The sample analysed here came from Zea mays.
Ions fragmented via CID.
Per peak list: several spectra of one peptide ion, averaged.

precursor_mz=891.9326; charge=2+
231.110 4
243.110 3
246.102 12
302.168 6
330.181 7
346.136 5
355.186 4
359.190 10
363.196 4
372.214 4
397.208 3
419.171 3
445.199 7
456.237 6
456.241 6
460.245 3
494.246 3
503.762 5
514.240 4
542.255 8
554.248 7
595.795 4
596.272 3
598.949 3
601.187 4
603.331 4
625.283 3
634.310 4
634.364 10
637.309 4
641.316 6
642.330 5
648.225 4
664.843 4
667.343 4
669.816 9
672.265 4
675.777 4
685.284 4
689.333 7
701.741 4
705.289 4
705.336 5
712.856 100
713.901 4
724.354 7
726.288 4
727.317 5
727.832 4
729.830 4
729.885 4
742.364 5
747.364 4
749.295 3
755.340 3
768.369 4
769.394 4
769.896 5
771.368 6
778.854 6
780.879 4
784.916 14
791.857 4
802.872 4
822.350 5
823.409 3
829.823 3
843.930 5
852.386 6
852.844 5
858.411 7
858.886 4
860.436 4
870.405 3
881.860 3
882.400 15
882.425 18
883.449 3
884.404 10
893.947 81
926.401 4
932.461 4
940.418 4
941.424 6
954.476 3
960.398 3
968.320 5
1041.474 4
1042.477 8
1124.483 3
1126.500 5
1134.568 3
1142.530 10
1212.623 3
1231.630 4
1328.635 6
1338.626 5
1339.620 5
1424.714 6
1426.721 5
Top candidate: VMVDPVTTESGITYDR 99%
Intensity explained: 15% | Order not shown by the fragments: V1-M2, E9-S10, T13-R16
Peak labels:
y4: 554.248
y5: 667.343
y6: 724.354
y8: 940.418
y9: 1041.474
y10: 1142.530
y12: 1338.626
y12²⁺: 669.816
y13²⁺: 727.317
b2: 231.110
b3: 330.181
b4: 445.199
b5: 542.255
b6: 641.316
b7: 742.364
y10-H2O: 1124.483
y14-NH3²⁺: 768.369
b9-H2O: 954.476
y12 iso1: 1339.620